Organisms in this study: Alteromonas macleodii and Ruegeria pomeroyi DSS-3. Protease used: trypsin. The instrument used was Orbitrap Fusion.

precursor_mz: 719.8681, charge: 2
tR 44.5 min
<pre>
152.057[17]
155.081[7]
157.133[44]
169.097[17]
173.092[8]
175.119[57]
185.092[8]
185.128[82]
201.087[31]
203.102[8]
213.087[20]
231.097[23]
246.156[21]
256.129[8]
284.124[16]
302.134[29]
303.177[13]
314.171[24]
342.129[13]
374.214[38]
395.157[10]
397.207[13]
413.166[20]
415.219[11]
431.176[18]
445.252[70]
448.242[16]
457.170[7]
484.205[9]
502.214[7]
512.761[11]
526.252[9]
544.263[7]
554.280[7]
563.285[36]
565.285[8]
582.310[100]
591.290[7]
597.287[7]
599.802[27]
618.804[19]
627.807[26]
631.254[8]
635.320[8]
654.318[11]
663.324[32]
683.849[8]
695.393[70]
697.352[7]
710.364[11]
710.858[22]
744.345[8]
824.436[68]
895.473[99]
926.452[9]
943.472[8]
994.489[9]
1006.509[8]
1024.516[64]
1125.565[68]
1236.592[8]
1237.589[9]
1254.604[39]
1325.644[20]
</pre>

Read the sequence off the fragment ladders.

The precursor at m/z 719.8681, charge 2+, has a neutral mass of 1437.722 Da.

Series: y; read from: C-terminus; start: water plus a proton (19.018):
y1 175.119: +156.101 = R
y2 303.177: +128.058 = Q
y3 374.214: +71.037 = A
y4 445.252: +71.038 = A
y5 582.310: +137.058 = H
y6 695.393: +113.083 = L/I
y7 824.436: +129.043 = E
y8 895.473: +71.037 = A
y9 1024.516: +129.043 = E
y10 1125.565: +101.049 = T
y11 1254.604: +129.039 = E
y12 1325.644: +71.040 = A
The whole peptide (MH+) lies 113.08 above the last y ion, matching L/I

From a start of one proton (1.007), the b ions read from the N-terminal end:
b2 185.128: +184.121 = a gap that fits A + L/I (order open)
b3 314.171: +129.043 = E
b4 415.219: +101.048 = T
b5 544.263: +129.044 = E
b7 744.345: +200.082 = a gap that fits A + E (order open)
b9 994.489: +250.144 = a gap that fits H + L/I (order open)

The assignment is IAETEAELHAAQR, and calculation gives its mass as 1437.721 Da. Telling L from I takes more than these masses.

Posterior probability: 99%
Interpreted peaks: 157.133: a2, 173.092: int. AE-CO, 175.119: y1, 185.128: b2, 201.087: int. AE, 203.102: int. ET-CO, 213.087: int. ET-H2O, 231.097: int. ET, 284.124: int. AET-H2O, 302.134: int. AET, 303.177: y2, 314.171: b3, 374.214: y3, 397.207: b4-H2O, 415.219: b4, 431.176: int. AETE, 445.252: y4, 448.242: y8 2+, 512.761: y9 2+, 526.252: b5-H2O, 544.263: b5, 554.280: y10-H2O 2+, 563.285: y10 2+, 565.285: y5-NH3, 582.310: y5, 597.287: b6-H2O, 618.804: y11-H2O 2+, 627.807: y11 2+, 654.318: y12-H2O 2+, 663.324: y12 2+, 695.393: y6, 710.858: prec-H2O 2+, 744.345: b7, 824.436: y7, 895.473: y8, 994.489: b9, 1006.509: y9-H2O, 1024.516: y9, 1125.565: y10, 1236.592: y11-H2O, 1237.589: y11-NH3, 1254.604: y11, 1325.644: y12